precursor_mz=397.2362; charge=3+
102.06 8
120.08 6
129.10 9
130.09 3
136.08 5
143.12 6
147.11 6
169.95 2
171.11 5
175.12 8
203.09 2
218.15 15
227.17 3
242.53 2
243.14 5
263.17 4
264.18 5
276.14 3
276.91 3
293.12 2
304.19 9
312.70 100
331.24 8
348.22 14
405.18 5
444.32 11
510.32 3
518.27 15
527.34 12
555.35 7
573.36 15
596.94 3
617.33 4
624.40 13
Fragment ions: Imm-E 102.06 | y(1)-H2O 129.10 | y(1)-NH3 130.09 | y(1) 147.11 | y(2) 218.15 | b(2) 276.14 | y(3) 331.24 | y(9) 3+ 348.22 | b(3) 405.18 | y(4) 444.32 | b(4) 518.27 | y(5)-H2O 555.35 | y(5) 573.36 | b(5) 617.33
Interpretation: M[Oxidation]KELVELLAK
Estimated probability: 99%
Elemental formula: C53H96N12O16S | Calculated monoisotopic mass: 1188.6788 Da | Error: +6.7 ppm | Bonds covered: 9 of 9 | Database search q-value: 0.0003 | Species: Acididesulfobacillus acetoxydans | Residues the ladder does not order: none

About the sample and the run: The sample is from Acididesulfobacillus acetoxydans. Experimental condition: strain: DSM 29876; material: cells; medium: anoxic basal medium with glycerol and yeast extract; time: mid-exponential phase; treatment: sulfate as electron acceptor (20 mM sulfate). Digestion protease: trypsin. The mass spectrometer used was Orbitrap Exploris 480, with HCD as the fragmentation method.